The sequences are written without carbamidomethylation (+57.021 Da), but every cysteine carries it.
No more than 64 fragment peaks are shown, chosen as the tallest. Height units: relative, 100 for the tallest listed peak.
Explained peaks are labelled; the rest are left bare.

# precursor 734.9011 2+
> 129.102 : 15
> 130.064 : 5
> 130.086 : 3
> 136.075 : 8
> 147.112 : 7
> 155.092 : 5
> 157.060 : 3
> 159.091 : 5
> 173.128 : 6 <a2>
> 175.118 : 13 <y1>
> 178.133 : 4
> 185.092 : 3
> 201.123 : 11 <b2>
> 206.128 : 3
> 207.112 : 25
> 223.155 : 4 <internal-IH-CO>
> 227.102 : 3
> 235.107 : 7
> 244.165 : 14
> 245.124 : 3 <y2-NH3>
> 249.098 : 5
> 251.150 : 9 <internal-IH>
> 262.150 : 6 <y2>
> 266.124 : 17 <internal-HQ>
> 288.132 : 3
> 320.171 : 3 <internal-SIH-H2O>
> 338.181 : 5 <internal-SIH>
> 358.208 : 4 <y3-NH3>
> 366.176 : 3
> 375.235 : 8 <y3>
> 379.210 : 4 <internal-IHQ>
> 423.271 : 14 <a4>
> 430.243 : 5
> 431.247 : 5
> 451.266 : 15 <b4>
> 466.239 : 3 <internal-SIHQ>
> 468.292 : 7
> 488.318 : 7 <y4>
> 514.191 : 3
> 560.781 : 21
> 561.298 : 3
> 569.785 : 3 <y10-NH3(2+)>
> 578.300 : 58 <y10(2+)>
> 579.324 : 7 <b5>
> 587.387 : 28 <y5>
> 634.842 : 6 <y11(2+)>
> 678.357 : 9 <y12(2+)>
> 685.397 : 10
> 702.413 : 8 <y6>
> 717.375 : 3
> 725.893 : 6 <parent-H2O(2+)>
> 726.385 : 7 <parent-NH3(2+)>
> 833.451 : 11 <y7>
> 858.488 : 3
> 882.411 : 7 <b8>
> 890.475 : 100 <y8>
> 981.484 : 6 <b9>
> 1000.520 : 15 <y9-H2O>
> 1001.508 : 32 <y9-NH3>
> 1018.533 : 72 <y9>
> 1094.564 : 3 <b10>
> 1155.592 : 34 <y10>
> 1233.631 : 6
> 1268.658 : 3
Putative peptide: LSIHQGMDVILSR
Confidence: confident
Calculated monoisotopic mass: 1467.7868 Da | Precursor error: +0.6 ppm | Backbone bonds with an ion: 12 of 12 | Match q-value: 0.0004 | Neutral mass: 1467.788 Da | Order not fixed by the main ion series: none

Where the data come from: Sample details: organism: Dichocoenia stokesii; material: coral nubbin (tissue with skeleton). The enzyme used for digestion was trypsin. MS used: Orbitrap Fusion Lumos.